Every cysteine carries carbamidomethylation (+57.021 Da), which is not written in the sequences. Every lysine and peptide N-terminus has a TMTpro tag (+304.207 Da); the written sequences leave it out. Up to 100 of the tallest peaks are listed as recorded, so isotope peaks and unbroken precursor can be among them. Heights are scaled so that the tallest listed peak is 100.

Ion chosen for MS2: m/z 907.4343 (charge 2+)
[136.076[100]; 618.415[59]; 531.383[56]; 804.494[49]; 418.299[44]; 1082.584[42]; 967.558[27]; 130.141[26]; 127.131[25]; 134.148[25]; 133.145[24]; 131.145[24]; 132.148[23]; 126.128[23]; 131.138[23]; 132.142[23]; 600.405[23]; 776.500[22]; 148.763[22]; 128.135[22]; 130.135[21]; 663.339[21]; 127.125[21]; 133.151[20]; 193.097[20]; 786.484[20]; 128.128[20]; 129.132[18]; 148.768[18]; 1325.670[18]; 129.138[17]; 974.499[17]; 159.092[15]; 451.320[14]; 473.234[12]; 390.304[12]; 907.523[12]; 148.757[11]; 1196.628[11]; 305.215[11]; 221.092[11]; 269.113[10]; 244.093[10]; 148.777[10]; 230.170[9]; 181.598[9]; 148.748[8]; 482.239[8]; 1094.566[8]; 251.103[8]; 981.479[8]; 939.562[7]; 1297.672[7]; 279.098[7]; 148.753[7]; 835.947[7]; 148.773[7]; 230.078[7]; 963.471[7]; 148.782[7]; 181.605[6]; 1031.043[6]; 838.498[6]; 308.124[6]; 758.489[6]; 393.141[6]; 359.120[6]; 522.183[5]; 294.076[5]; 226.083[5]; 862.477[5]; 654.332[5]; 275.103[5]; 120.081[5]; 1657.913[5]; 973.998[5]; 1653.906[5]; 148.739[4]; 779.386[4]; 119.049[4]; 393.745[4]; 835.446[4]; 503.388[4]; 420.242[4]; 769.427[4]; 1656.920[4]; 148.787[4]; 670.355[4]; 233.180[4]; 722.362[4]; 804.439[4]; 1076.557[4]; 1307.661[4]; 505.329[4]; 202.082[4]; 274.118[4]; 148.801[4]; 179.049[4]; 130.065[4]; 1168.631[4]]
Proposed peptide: LISWYDNEYGYS
Confidence in the match: 99%
Competing matches: none close
Formula: C79[13C]7H117N15[15N]2O26; Calculated mass: 1812.8531 Da; Bond coverage: 9 of 11; Neutral mass: 1812.854 Da; Termini: one end was not made by the enzyme; Stretches of unproven order: Y9-G10, Y11-S12
Labelled peaks:
126.128	reporter
127.125	reporter
127.131	reporter
128.128	reporter
128.135	reporter
129.132	reporter
129.138	reporter
130.135	reporter
130.141	reporter
131.138	reporter
131.145	reporter
132.142	reporter
132.148	reporter
133.145	reporter
133.151	reporter
134.148	reporter
136.076	Y immonium
159.092	W immonium
193.097	int(YG-CO)
202.082	int(DN-CO)
221.092	int(YG)
226.083	int(NE-H2O)
230.078	int(DN)
244.093	int(NE)
251.103	y2-H2O
269.113	y2
274.118	int(SW)
279.098	int(YD)
305.215	tag ion
308.124	y3-H2O
359.120	int(DNE)
390.304	a1
393.141	int(YDN)
418.299	b1
503.388	a2
522.183	int(YDNE)
531.383	b2
600.405	b3-H2O
618.415	b3
776.500	a4
786.484	b4-H2O
804.494	b4
939.562	a5
967.558	b5
1082.584	b6
1168.631	a7
1196.628	b7
1297.672	a8
1307.661	b8-H2O
1325.670	b8

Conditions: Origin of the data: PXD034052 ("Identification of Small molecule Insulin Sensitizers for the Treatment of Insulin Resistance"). The sample was taken from Mus musculus. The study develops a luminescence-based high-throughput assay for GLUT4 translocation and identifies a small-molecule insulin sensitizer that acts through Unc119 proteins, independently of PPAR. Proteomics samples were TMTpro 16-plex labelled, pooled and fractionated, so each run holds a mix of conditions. The digestion used trypsin. Data were collected with HCD fragmentation on Orbitrap Eclipse.